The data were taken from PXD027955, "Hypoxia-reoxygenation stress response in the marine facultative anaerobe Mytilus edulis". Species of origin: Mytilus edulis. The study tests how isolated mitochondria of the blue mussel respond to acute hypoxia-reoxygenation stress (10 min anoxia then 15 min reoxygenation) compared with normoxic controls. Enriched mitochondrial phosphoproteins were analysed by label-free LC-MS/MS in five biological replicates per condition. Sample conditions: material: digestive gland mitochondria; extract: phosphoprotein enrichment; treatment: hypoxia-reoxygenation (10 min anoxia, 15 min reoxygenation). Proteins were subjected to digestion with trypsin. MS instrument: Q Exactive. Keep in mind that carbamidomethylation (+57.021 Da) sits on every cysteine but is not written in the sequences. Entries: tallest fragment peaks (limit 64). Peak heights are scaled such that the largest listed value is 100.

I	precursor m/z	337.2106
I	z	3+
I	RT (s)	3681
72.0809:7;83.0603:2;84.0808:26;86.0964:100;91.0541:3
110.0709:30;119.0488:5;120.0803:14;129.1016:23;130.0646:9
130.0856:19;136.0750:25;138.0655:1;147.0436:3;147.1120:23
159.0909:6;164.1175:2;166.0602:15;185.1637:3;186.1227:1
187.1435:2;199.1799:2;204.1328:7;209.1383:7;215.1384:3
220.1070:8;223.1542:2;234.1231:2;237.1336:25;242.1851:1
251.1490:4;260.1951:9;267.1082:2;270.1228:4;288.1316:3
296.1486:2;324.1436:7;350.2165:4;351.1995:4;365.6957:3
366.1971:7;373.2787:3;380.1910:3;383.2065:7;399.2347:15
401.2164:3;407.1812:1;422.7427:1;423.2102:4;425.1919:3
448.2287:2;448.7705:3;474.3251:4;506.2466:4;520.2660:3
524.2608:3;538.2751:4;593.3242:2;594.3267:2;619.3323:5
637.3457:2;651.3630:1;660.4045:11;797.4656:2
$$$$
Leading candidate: IVHWTIIK
ID confidence: 0.99
Chemical formula: C50H80N12O10
Mass error: -2.0 ppm
Explained intensity: 73%
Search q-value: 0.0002
Taxon: Mytilus edulis
Measured neutral mass: 1008.610 Da
Explained peaks:
y1 147.1120
y2 260.1951
y3 373.2787
y3^2+ 187.1435
y4 474.3251
y5 660.4045
y6 797.4656
y6^2+ 399.2347
y7^2+ 448.7705
b3 350.2165
b5 637.3457
y1-H2O 129.1016
y1-NH3 130.0856
y2-H2O 242.1851
b5-H2O 619.3323
a2 185.1637
int(VH-CO) 209.1383
int(TI) 215.1384
int(VH) 237.1336
int(WT-H2O) 270.1228
int(WT) 288.1316
int(HW-CO) 296.1486
int(HW) 324.1436
int(WTI-H2O) 383.2065
int(WTI) 401.2164
int(HWT-H2O) 407.1812
int(VHW) 423.2102
int(HWT) 425.1919
int(VHWT) 524.2608
int(HWTI) 538.2751
imm. V 72.0809
imm. K-NH3 84.0808
imm. L/I 86.0964
imm. H 110.0709
imm. W 159.0909